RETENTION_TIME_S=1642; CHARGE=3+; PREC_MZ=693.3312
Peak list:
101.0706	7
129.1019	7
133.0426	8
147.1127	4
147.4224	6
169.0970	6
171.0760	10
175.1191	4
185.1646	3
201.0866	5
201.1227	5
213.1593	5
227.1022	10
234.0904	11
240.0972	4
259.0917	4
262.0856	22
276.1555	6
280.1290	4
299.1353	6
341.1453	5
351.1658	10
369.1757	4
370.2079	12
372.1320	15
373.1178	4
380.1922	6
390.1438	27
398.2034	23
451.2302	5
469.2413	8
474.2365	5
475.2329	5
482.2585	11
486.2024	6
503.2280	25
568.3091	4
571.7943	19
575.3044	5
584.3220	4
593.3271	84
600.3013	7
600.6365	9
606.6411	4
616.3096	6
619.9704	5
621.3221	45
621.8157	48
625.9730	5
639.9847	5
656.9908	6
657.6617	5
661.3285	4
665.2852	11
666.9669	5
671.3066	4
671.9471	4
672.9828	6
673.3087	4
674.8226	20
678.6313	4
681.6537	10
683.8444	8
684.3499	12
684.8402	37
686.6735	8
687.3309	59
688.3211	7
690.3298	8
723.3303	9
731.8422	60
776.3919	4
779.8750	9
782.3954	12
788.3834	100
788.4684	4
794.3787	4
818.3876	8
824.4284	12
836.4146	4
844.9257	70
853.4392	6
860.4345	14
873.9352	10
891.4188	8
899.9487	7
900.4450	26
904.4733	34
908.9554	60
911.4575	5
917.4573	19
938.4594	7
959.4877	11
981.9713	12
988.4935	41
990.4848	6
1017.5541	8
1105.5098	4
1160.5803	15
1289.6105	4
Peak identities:
788.3834	y14^2+
844.9257	y15^2+
908.9554	y16^2+
731.8422	y13^2+
687.3309	prec-H2O^3+
390.1438	b3
900.4450	y16-NH3^2+
503.2280	b4
262.0856	b2
674.8226	y12^2+
372.1320	b3-H2O
959.4877	y17^2+
234.0904	a2
779.8750	y14-NH3^2+
723.3303	y13-NH3^2+
891.4188	y7
133.0426	a1
101.0706	Q immonium
899.9487	y16-H2O^2+
129.1019	y1-H2O
486.2024	b4-NH3
616.3096	b5
990.4848	y8
639.9847	y17^3+
475.2329	a4
373.1178	b3-NH3
1105.5098	y9
147.1127	y1
836.4146	y15-NH3^2+
776.3919	y6
ID: C[Carbamidomethyl]TQIINGSVDVDTEDRQK (confidence 0.99)
Modified residues: carbamidomethylation on C1
Molecular formula: C83H140N26O34S
Calculated monoisotopic mass: 2076.9746 Da
Precursor mass error: -1.4 ppm
Share of listed intensity explained: 44%
Backbone bonds with an ion: 11 of 17

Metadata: Sample details: run type: standard. Fragmentation was done with HCD. Sample: chemically synthesised peptides.